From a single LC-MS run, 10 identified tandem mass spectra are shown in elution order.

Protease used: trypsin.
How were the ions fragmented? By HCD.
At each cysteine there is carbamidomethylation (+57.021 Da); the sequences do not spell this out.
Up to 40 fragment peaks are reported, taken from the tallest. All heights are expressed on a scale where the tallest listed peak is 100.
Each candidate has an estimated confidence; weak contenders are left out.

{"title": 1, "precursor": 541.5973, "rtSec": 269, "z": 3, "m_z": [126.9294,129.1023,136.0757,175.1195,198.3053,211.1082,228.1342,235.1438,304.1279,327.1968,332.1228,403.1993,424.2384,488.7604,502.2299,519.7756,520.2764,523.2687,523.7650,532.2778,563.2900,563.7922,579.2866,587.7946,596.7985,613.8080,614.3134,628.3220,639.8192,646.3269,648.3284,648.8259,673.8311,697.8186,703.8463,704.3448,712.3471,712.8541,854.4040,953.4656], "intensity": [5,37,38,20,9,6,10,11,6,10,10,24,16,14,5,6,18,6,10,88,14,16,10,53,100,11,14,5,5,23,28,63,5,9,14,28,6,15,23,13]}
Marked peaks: {"175.12": "y1+", "424.24": "y7++", "488.76": "y8++", "532.28": "y9++", "596.80": "y10++", "646.33": "y11++", "332.12": "b3+", "523.27": "y9-H2O++", "523.77": "y9-NH3++", "587.79": "y10-H2O++", "304.13": "a3+", "136.08": "Imm-Y"}
Likeliest peptide: (pyro)-QGYVESESNNKTKR [0.90]

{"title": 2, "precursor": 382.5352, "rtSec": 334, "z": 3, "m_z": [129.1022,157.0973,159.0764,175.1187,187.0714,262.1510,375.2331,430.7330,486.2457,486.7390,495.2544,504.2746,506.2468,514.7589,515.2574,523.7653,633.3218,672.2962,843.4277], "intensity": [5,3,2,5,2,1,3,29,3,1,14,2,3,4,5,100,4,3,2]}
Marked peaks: {"175.12": "y1+", "262.15": "y2+", "375.23": "y3+", "504.27": "y4+", "633.32": "y5+", "430.73": "y7++", "495.25": "y8++", "523.77": "y9++", "157.10": "b2+", "486.25": "b9++", "843.43": "y7-NH3+", "486.74": "y8-NH3++", "514.76": "y9-H2O++", "515.26": "y9-NH3++", "129.10": "a2+", "159.08": "int. GE-CO", "187.07": "int. GE"}
Likeliest peptide: VGEAREELSR [0.99]

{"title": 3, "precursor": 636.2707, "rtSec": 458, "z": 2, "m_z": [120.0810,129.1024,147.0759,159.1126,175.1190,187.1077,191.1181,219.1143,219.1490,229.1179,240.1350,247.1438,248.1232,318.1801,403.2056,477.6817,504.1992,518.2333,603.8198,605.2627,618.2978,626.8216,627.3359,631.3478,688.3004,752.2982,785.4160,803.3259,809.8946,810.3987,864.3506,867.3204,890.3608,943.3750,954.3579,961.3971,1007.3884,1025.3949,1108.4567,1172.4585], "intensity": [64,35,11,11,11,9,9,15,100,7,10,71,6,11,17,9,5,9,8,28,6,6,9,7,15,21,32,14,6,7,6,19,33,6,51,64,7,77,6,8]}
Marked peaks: {"175.12": "y1+", "403.21": "y3+", "518.23": "y4+", "605.26": "y5+", "752.30": "y6+", "867.32": "y7+", "954.36": "y8+", "477.68": "y8++", "1025.39": "y9+", "1172.46": "y10+", "247.14": "b2+", "318.18": "b3+", "688.30": "y6-CH4SO+", "803.33": "y7-CH4SO+", "890.36": "y8-CH4SO+", "961.40": "y9-CH4SO+", "1007.39": "y9-H2O+", "504.20": "y9-H2O++", "1108.46": "y10-CH4SO+", "219.15": "a2+", "191.12": "int. FA-CO", "219.11": "int. FA", "120.08": "Imm-F"}
Likeliest peptide: VFASDM(ox)SDNNR [0.99]

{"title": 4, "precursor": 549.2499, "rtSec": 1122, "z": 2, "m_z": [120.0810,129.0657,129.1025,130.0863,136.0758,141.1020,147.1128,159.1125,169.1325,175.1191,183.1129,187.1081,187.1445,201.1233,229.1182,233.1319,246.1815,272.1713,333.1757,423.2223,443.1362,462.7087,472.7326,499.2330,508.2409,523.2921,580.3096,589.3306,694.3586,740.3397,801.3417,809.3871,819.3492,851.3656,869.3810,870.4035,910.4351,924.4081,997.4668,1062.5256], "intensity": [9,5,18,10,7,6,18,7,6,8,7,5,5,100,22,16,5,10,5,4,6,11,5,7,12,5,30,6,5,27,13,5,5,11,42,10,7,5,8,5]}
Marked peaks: {"147.11": "y1+", "246.18": "y2+", "523.29": "y5+", "580.31": "y6+", "740.34": "y7+", "869.38": "y8+", "229.12": "b2+", "129.10": "y1-H2O+", "130.09": "y1-NH3+", "851.37": "y8-H2O+", "201.12": "a2+", "136.08": "Imm-Y"}
Likeliest peptide: DIECGGGYVK [0.99]

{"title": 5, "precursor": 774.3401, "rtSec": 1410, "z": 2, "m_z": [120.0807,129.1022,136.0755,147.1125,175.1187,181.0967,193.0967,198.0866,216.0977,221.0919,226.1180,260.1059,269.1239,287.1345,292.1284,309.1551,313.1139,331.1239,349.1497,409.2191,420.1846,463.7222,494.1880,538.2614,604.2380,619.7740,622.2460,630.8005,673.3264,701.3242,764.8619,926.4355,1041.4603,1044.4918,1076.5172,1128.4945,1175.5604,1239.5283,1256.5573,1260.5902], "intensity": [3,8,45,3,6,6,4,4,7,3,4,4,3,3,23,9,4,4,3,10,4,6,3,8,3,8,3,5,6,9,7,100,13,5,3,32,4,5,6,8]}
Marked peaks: {"175.12": "y1+", "409.22": "y3+", "538.26": "y4+", "701.32": "y5+", "926.44": "y7+", "463.72": "y7++", "1041.46": "y8+", "1128.49": "y9+", "1256.56": "y10+", "292.13": "b3+", "420.18": "b4+", "622.25": "b6+", "1239.53": "y10-NH3+", "619.77": "y10-H2O++", "604.24": "b6-H2O+", "193.10": "int. GY-CO", "198.09": "int. QS-H2O", "216.10": "int. QS", "221.09": "int. GY", "226.12": "int. PQ", "313.11": "int. QSD-H2O", "331.12": "int. QSD", "349.15": "int. GYQ", "494.19": "int. YQSD", "120.08": "Imm-F", "136.08": "Imm-Y"}
Likeliest peptide: AGYQSDPQYESFR [0.99]

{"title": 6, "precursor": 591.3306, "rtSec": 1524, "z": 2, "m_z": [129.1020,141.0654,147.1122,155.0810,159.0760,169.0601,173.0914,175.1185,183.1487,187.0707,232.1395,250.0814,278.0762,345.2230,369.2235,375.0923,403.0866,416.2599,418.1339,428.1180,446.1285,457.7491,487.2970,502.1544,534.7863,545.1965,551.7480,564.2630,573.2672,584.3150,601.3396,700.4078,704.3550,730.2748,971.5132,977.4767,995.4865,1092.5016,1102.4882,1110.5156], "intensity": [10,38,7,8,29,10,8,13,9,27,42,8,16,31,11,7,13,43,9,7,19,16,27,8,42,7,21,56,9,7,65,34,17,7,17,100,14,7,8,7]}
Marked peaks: {"147.11": "y1+", "704.36": "y7+", "457.75": "y9++", "971.51": "y10+", "534.79": "y11++", "129.10": "y1-H2O+", "183.15": "a2+"}
Likeliest peptide: IPGPIGSDAVQK [0.90]

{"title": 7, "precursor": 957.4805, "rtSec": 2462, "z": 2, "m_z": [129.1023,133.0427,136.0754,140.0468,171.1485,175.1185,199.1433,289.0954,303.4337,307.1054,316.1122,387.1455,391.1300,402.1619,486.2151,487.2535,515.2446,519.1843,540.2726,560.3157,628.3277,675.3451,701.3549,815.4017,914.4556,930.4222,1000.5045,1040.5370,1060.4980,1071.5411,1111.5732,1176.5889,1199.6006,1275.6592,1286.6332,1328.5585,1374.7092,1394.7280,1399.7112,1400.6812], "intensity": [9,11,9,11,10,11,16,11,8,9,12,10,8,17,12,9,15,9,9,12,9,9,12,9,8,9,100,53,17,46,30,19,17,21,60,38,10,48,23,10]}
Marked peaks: {"175.12": "y1+", "560.32": "y5+", "675.35": "y6+", "1000.50": "y9+", "1071.54": "y10+", "1199.60": "y11+", "1286.63": "y12+", "1399.71": "y13+", "402.16": "b4+", "515.24": "b5+", "628.33": "b6+", "914.46": "b9+", "487.25": "a5+"}
Likeliest peptide: ASQDLLSQAPEVDTVANR [0.99]

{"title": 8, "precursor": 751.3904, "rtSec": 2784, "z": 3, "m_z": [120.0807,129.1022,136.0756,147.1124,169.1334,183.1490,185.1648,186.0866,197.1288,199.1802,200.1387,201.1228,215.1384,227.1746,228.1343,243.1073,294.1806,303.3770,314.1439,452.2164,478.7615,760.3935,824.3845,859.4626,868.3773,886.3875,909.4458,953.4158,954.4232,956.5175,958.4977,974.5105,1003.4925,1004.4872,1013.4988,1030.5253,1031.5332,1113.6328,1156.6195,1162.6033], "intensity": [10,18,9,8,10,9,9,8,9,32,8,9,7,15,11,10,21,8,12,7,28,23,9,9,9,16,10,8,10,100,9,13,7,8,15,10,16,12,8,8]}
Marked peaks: {"760.39": "y7+", "859.46": "y8+", "956.52": "y9+", "478.76": "y9++", "1156.62": "y11+", "186.09": "b2+", "314.14": "b3+", "886.39": "b9+", "868.38": "b9-H2O+"}
Likeliest peptide: GQQVEDTGAPITVPVGEQTLGR [0.90]

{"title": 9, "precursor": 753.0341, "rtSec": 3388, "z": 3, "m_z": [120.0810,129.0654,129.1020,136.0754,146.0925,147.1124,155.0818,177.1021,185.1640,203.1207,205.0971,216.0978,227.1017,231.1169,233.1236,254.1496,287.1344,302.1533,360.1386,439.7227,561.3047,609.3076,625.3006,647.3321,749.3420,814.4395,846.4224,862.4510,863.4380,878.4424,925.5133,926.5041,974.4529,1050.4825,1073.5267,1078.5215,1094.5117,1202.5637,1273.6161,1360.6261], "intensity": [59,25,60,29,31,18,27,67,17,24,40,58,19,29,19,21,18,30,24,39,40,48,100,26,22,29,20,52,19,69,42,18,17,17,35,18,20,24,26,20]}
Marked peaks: {"147.11": "y1+", "625.30": "y5+", "878.44": "y8+", "439.72": "y8++", "1094.51": "y10+", "231.12": "b2+", "302.15": "b3+", "1050.48": "b10+", "129.10": "y1-H2O+", "561.30": "y5-CH4SO+", "814.44": "y8-CH4SO+", "203.12": "a2+", "254.15": "int. PGV", "136.08": "Imm-Y"}
Likeliest peptide: VMAVYDSVNAITDPGVPAYM(ox)K [0.90]

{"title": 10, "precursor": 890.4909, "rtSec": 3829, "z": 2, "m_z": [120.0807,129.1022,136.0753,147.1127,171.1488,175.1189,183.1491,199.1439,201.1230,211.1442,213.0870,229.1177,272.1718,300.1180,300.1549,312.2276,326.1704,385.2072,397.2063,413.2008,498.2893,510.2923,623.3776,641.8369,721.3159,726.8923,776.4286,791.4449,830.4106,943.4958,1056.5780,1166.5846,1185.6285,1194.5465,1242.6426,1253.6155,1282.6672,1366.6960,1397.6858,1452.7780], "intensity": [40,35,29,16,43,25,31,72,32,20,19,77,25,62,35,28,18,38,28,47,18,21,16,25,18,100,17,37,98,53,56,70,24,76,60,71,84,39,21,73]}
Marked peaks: {"175.12": "y1+", "830.41": "y7+", "943.50": "y8+", "1056.58": "y9+", "1185.63": "y10+", "1242.64": "y11+", "1452.78": "y13+", "726.89": "y13++", "776.43": "y14++", "229.12": "b2+", "201.12": "a2+", "300.15": "int. LGE", "326.17": "int. EVP", "397.21": "int. PLGE", "510.29": "int. PLGEL", "623.38": "int. PLGELL"}
Likeliest peptide: VEVPLGELLGNNQIER [0.90]